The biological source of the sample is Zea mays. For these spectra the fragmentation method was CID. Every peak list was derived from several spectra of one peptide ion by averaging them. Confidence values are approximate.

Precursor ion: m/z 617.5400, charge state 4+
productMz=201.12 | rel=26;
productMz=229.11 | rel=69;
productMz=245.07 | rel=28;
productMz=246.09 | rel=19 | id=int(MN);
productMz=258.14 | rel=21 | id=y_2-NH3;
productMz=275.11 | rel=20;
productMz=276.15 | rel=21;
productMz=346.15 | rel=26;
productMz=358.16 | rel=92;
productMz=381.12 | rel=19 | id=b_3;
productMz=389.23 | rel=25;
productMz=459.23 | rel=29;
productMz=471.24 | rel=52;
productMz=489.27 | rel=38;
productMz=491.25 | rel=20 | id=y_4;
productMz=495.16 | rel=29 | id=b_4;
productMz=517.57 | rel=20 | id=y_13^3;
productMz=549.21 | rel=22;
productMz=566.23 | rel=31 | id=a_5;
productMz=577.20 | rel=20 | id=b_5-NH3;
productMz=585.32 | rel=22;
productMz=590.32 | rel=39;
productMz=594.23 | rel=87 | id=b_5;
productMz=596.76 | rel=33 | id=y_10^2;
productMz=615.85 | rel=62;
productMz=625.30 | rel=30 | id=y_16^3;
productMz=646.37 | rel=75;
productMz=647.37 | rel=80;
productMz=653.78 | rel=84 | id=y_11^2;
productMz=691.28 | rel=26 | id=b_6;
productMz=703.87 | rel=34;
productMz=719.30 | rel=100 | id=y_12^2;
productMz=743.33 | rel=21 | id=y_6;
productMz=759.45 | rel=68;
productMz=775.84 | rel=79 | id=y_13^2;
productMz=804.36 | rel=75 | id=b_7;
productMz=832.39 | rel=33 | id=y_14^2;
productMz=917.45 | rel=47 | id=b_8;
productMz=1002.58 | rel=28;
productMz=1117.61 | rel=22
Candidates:
- YGC[Carbamidomethyl]NVPLLLMNSFNTHDDTQK, 99%
Calculated mass: 2466.1308 Da
Explained intensity: 47%
Order not fixed by the main ion series: Y1-C3, S12-T15, H16-D17, D18-K21